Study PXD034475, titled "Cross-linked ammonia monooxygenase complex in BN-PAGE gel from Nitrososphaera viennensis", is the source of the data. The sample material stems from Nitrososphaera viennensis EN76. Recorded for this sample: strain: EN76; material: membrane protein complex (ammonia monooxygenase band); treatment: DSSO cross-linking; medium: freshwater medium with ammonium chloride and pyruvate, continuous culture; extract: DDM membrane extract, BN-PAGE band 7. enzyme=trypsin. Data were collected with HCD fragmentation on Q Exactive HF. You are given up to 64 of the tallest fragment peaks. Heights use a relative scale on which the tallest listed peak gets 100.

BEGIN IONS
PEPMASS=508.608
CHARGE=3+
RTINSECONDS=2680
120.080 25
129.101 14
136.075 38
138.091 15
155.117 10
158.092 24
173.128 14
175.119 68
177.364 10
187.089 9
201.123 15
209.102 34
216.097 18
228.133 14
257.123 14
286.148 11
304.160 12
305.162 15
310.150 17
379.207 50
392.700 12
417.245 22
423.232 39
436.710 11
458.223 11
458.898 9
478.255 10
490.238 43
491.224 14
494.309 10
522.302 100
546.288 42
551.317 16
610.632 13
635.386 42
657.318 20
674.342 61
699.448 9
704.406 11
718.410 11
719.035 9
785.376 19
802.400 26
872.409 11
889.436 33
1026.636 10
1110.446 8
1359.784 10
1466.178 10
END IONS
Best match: HATLVLSQQELER [0.99]
PTMs: none | Calculated mass: 1522.8104 Da | Intensity explained: 64% | Cleavages seen: 11 of 12 | Taxon: Nitrososphaera viennensis | Residues the ladder does not order: H1-A2
Labelled peaks:
  158.092 y1-NH3
  173.128 internal LS-CO
  175.119 y1
  201.123 internal LS
  209.102 b2
  216.097 internal SQ
  257.123 internal QQ
  286.148 y2-H2O
  304.160 y2
  310.150 b3
  392.700 y6-H2O^2+
  417.245 y3
  423.232 b4
  436.710 y7-NH3^2+
  494.309 a5
  522.302 b5
  546.288 y4
  635.386 b6
  657.318 y5-NH3
  674.342 y5
  704.406 b7-H2O
  785.376 y6-NH3
  802.400 y6
  872.409 y7-NH3
  889.436 y7